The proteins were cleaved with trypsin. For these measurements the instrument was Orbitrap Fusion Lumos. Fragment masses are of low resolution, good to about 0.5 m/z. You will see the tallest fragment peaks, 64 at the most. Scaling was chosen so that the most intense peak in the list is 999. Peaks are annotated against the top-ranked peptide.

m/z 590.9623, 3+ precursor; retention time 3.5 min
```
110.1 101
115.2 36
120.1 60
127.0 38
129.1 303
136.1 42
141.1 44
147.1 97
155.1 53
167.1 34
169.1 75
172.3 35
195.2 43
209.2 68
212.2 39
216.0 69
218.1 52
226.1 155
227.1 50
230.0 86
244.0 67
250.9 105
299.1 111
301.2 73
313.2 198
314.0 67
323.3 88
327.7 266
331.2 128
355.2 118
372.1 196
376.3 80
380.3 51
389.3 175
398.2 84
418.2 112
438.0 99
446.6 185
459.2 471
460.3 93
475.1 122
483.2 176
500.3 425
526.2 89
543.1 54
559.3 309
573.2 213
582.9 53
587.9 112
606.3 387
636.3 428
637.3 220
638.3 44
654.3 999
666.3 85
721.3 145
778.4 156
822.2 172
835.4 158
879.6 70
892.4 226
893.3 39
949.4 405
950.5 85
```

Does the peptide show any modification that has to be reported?
Modifications to report: none.

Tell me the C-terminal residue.
Lysine [K].

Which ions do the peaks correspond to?
147.1 = y1; 459.2 = y4; 606.3 = y5; 721.3 = y6; 778.4 = y7; 835.4 = y8; 418.2 = y8++; 892.4 = y9; 446.6 = y9++; 949.4 = y10; 475.1 = y10++; 559.3 = y12++; 587.9 = y13++; 636.3 = y14++; 244.0 = b2; 372.1 = b3; 500.3 = b4; 250.9 = b4++; 299.1 = b5++; 654.3 = b6; 327.7 = b6++; 376.3 = b7++; 526.2 = b12++; 129.1 = y1-H2O; 226.1 = b2-H2O; 355.2 = b3-NH3; 483.2 = b4-NH3; 216.0 = a2; 822.2 = y17++ or b8; 120.1 = imm. F; 460.3 = y4 iso1; 893.3 = y9 iso1; 950.5 = y10 iso1

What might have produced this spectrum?
KDQQPGPAGGGGDFPSKK
ID confidence: 99%

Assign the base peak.
The peak at m/z 654.3 is the ion b6, which here means the first 6 residues (KDQQPG), charge 1+.

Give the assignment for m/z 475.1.
Ion y10++ is the peak at m/z 475.1: the last 10 residues (GGGGDFPSKK), charge 2+.